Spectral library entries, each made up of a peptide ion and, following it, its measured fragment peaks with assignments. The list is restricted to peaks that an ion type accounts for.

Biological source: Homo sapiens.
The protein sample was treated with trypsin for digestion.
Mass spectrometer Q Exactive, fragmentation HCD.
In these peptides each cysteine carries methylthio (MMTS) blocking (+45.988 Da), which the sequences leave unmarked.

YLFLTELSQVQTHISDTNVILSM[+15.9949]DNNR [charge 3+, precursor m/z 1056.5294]
mass=233.164;height=19 = int. LF-28
mass=249.159;height=67 = a2
mass=261.158;height=7 = int. LF
mass=277.154;height=100 = b2
mass=329.178;height=5 = int. LSQ
mass=403.203;height=31 = y3
mass=424.223;height=53 = b3
mass=688.296;height=23 = y6-64
mass=752.296;height=39 = y6
mass=767.393;height=7 = b6
mass=801.379;height=34 = y7-64
mass=865.379;height=41 = y7
mass=872.901;height=8 = y15^2
mass=914.461;height=26 = y8-64
mass=978.466;height=45 = y8
mass=1136.044;height=9 = y20-17^2
mass=1144.539;height=9 = y20^2
mass=1145.049;height=16 = y20^2+i
mass=1228.629;height=11 = y11-64
mass=1292.614;height=11 = y11
mass=1316.143;height=21 = y23^2
mass=1407.675;height=8 = y12
mass=1494.678;height=27 = y13
mass=1744.807;height=9 = y15
Reliability: almost certain, 99%

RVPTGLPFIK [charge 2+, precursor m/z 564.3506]
mass=84.081;height=33 = imm. K-17
mass=86.097;height=100 = imm. L/I
mass=120.081;height=40 = imm. F
mass=129.102;height=37 = y1-18
mass=130.086;height=27 = y1-17
mass=147.112;height=48 = y1
mass=159.076;height=9 = int. TG
mass=217.133;height=7 = int. PF-28
mass=245.128;height=11 = int. PF
mass=260.196;height=22 = y2
mass=312.695;height=7 = b6^2
mass=361.221;height=18 = b7^2
mass=504.319;height=13 = y4
mass=511.297;height=12 = b5
mass=596.386;height=15 = a6
mass=624.381;height=54 = b6
mass=840.506;height=19 = a8
mass=868.503;height=45 = b8
mass=953.589;height=15 = y9-18
mass=981.595;height=11 = b9
Reliability: almost certain, 99%

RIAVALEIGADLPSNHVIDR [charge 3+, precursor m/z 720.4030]
mass=175.119;height=16 = y1
mass=244.092;height=6 = int. GAD
mass=357.178;height=9 = int. IGAD
mass=403.229;height=7 = y3
mass=440.299;height=5 = b4
mass=460.729;height=5 = y8-17^2
mass=462.286;height=7 = b9^2
mass=469.244;height=36 = y8^2
mass=502.296;height=10 = y4
mass=511.335;height=14 = b5
mass=525.785;height=10 = y9^2
mass=535.262;height=5 = int. PSNHV
mass=624.416;height=26 = b6
mass=639.354;height=12 = y5
mass=725.463;height=9 = a7
mass=753.464;height=78 = b7
mass=840.427;height=15 = y7
mass=866.550;height=9 = b8
mass=919.468;height=7 = y8-18
mass=920.453;height=9 = y8-17
mass=923.574;height=9 = b9
mass=937.483;height=100 = y8
mass=1050.568;height=15 = y9
mass=1109.630;height=78 = b11
mass=1165.595;height=10 = y10
mass=1222.718;height=9 = b12
mass=1293.658;height=13 = y12
Reliability: almost certain, 99%

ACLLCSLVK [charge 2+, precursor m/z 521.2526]
mass=86.097;height=100 = imm. L/I
mass=147.112;height=8 = y1
mass=193.045;height=42 = a2
mass=221.041;height=32 = b2
mass=246.181;height=20 = y2
mass=332.109;height=18 = int. LCS-18
mass=350.120;height=21 = int. LCS
mass=446.299;height=7 = y4
mass=463.205;height=7 = int. LLCS
mass=595.293;height=27 = y5
mass=708.374;height=11 = y6
mass=821.459;height=6 = y7
Reliability: almost certain, 99%

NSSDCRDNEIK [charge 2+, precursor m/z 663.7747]
mass=102.055;height=7 = imm. E
mass=129.102;height=52 = y1-18
mass=130.086;height=43 = y1-17
mass=147.113;height=82 = y1
mass=174.087;height=32 = a2
mass=202.082;height=24 = b2
mass=260.197;height=57 = y2
mass=301.142;height=7 = y5-17^2
mass=462.208;height=19 = y7^2
mass=503.284;height=7 = y4
mass=534.178;height=6 = b9^2
mass=654.767;height=9 = precursor-18^2
mass=655.262;height=34 = precursor-17^2
mass=923.402;height=19 = y7
mass=938.308;height=7 = b8
mass=1038.425;height=6 = y8
mass=1039.358;height=19 = a9
mass=1050.316;height=10 = b9-17
mass=1067.355;height=100 = b9
mass=1125.470;height=19 = y9
mass=1163.400;height=6 = b10-17
mass=1180.438;height=17 = b10
Reliability: almost certain, 99%